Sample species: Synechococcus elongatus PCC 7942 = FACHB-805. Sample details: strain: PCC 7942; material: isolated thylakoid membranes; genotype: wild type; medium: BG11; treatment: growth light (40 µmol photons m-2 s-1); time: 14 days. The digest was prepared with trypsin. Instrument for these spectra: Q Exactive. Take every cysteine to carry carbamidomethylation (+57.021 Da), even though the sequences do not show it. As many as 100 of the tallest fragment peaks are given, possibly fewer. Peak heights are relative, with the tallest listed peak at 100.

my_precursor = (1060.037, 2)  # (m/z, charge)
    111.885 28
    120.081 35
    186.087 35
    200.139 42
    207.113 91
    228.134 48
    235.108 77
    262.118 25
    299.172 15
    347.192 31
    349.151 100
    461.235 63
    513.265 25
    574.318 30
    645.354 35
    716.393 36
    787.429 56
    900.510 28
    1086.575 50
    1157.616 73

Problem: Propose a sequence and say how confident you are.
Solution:
#1 SFNINADTVAGEIAAALNAEK, probability 99%

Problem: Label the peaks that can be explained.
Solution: F immonium = 120.08, internal NA = 186.09, internal NI-CO = 200.14, a2 = 207.11, internal NI = 228.13, b2 = 235.11, internal FN = 262.12, internal INA = 299.17, y3 = 347.19, b3 = 349.15, y4 = 461.24, y5 = 574.32, y6 = 645.35, y7 = 716.39, y8 = 787.43, y9 = 900.51, y11 = 1086.58, y12 = 1157.62